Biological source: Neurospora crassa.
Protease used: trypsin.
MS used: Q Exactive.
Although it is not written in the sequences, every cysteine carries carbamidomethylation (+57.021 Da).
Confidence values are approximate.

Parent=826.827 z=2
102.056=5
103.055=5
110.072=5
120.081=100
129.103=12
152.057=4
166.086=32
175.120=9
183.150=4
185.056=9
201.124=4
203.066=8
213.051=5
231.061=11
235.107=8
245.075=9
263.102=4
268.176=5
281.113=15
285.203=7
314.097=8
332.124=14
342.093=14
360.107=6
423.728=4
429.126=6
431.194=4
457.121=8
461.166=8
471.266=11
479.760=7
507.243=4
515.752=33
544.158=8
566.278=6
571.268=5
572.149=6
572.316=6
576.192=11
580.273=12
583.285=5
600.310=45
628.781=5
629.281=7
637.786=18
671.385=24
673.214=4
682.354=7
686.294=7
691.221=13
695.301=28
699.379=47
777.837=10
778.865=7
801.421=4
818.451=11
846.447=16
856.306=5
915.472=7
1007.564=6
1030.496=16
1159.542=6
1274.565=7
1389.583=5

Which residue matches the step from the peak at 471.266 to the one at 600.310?
A difference of 129.044 is observed; it matches glutamate (E), residue mass 129.043.

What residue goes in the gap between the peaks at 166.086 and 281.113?
A residue mass of 115.027, that of aspartate (D), matches the observed gap of 115.027.

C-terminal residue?
F (phenylalanine).

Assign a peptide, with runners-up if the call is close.
KRGEEVFS(ph)DEDDF
Confidence in the match: 99%

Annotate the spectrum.
102.056 → Imm-E
120.081 → Imm-F
166.086 → y1
203.066 → int DD-CO
231.061 → int DD
245.075 → int DE
263.102 → y2-H2O
268.176 → b2-NH3
281.113 → y2
285.203 → b2
423.728 → b7²⁺
471.266 → b4
515.752 → b9-H3PO4²⁺
572.316 → a5
580.273 → b10-H3PO4²⁺
583.285 → b5-NH3
600.310 → b5
637.786 → b11-H3PO4²⁺
671.385 → a6
682.354 → b6-NH3
695.301 → b12-H3PO4²⁺
699.379 → b6
777.837 → precursor-H3PO4²⁺
818.451 → a7
846.447 → b7
856.306 → y7-H3PO4
915.472 → b8-H3PO4
1030.496 → b9-H3PO4
1159.542 → b10-H3PO4
1274.565 → b11-H3PO4
1389.583 → b12-H3PO4